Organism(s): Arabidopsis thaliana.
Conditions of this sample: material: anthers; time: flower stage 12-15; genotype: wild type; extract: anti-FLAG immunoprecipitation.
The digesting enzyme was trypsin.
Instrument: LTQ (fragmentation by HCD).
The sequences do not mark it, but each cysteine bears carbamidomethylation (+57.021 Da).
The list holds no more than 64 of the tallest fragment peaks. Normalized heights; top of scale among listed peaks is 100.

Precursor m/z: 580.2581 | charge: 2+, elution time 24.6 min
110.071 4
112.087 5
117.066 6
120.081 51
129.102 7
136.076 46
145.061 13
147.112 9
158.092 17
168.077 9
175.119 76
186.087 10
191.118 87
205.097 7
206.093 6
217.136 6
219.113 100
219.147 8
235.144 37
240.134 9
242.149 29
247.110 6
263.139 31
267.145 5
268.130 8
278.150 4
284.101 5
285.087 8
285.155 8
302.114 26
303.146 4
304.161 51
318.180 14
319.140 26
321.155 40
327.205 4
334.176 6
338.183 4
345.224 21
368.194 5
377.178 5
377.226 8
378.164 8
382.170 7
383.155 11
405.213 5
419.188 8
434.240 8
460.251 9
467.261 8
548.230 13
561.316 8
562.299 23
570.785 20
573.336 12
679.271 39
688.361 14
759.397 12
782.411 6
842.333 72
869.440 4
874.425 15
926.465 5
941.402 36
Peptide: AFVYMEDER
P(correct): 0.99
Chemical formula: C51H74N12O17S | Mass error: +0.1 ppm | Observed mass: 1158.502 Da | Termini: one end was not made by the enzyme
Annotated peaks: 112.087 imm. R-NH3; 120.081 imm. F; 136.076 imm. Y; 158.092 y1-NH3; 175.119 y1; 191.118 a2; 219.113 b2; 235.144 internal VY-CO; 263.139 internal VY; 304.161 y2; 318.180 b3; 419.188 y3; 548.230 y4; 679.271 y5; 842.333 y6; 941.402 y7